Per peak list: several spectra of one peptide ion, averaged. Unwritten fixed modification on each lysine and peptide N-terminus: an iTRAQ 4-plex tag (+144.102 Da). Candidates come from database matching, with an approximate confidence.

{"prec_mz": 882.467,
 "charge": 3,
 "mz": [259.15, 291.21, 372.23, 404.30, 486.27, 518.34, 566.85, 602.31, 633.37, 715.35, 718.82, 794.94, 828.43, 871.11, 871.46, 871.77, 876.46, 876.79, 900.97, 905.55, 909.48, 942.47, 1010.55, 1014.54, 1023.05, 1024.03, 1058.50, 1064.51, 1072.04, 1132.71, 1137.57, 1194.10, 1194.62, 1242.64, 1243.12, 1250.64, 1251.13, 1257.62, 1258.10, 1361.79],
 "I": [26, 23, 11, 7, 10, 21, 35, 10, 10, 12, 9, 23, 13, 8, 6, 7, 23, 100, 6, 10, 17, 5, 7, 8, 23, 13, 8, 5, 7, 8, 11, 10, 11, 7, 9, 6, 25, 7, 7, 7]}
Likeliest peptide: NINDNINDNINDNIKDNIK (confident)
Mods: only the fixed ones
Molecular formula: C102[13C]9H185N32[15N]3O39
Theoretical neutral mass: 2644.3782 Da
Matched intensity: 75%
Backbone bonds with an ion: 14 of 18
Order not shown by the fragments: N9-D12, N13-I14
Annotation:
291.21	y1+
404.30	y2+
518.34	y3+
633.37	y4+
905.55	y5+
566.85	y7++
794.94	y11++
909.48	y13++
1023.05	y15++
1137.57	y17++
1194.10	y18++
259.15	b1+
372.23	b2+
486.27	b3+
715.35	b5+
828.43	b6+
942.47	b7+
1064.51	b16++
900.97	y13-NH3++
1014.54	y15-NH3++
1072.04	y16-NH3++
876.46	precursor-H2O+++
876.79	precursor-NH3+++
1194.62	y18++ isotope

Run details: Source species: Plasmodium falciparum. The method of fragmentation was HCD.